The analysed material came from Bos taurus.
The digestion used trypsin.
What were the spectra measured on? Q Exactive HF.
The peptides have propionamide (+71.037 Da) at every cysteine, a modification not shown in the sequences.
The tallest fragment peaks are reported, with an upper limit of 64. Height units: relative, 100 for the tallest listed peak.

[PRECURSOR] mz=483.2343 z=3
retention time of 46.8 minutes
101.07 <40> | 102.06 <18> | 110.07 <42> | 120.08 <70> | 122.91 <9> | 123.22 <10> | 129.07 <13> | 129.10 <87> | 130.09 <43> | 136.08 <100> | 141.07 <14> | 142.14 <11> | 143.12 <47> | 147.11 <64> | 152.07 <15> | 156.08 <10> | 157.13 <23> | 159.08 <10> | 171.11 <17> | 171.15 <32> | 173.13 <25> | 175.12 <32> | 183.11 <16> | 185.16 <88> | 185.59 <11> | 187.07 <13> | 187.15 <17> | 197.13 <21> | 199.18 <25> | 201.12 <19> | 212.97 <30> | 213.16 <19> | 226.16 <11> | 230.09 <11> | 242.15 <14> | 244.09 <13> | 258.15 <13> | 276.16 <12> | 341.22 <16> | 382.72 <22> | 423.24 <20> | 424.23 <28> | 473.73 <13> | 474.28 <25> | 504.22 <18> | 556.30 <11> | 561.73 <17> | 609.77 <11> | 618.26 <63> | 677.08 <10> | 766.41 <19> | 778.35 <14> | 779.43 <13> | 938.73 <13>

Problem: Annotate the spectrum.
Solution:
- 147.11: y1
- 276.16: y2
- 778.35: y6
- 504.22: y8(2+)
- 561.73: y9(2+)
- 618.26: y10(2+)
- 213.16: b2
- 129.10: y1-H2O
- 130.09: y1-NH3
- 258.15: y2-H2O
- 609.77: y10-NH3(2+)
- 185.16: a2
- 102.06: Imm-E
- 110.07: Imm-H
- 136.08: Imm-Y

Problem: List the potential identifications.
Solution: {"VLLDNDHYAMEK": "99%"}